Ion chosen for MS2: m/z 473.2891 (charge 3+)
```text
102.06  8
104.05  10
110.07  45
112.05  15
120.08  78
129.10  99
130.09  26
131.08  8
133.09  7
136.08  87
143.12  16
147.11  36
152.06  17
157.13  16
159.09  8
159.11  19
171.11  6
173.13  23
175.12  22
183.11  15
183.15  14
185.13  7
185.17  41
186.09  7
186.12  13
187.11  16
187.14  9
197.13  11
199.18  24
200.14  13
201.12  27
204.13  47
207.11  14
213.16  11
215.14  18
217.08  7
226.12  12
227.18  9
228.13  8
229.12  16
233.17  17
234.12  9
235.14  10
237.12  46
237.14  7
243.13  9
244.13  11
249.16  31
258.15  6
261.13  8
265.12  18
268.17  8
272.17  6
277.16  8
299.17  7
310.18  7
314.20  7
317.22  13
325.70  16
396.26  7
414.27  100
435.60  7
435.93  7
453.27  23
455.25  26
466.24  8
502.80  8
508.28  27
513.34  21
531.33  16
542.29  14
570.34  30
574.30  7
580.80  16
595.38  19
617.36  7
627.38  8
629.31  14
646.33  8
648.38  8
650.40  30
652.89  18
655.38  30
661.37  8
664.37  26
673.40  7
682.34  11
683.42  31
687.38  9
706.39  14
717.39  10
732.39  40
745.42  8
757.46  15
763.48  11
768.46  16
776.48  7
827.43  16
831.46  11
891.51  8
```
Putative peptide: LDKANIIHVPIGK (high)
Modified residues: none
Monoisotopic mass: 1416.8453 Da
Matched intensity: 39%
Bonds covered: 11 of 12
Residues whose order the peaks leave open: A4-N5
Annotation: 110.07: Imm-H | 129.10: y1-H2O | 130.09: y1-NH3 | 147.11: y1 | 159.11: y3++ | 186.12: y2-H2O | 187.11: y2-NH3 | 201.12: a2 | 204.13: y2 | 229.12: b2 | 268.17: internal PIG | 299.17: internal ANI | 317.22: y3 | 325.70: y6++ | 396.26: y4-H2O | 414.27: y4 | 435.60: y12+++ | 435.93: y12+++ isotope | 453.27: b8++ | 502.80: b9++ | 513.34: y5 | 531.33: y10++ | 542.29: b5 | 595.38: y11++ | 627.38: a6 | 650.40: y6 | 652.89: y12++ | 655.38: b6 | 763.48: y7 | 768.46: b7

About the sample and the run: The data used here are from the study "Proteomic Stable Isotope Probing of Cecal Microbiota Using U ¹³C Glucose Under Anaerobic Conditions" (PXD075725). The digestion used trypsin. These are HCD spectra acquired on Orbitrap Fusion Lumos.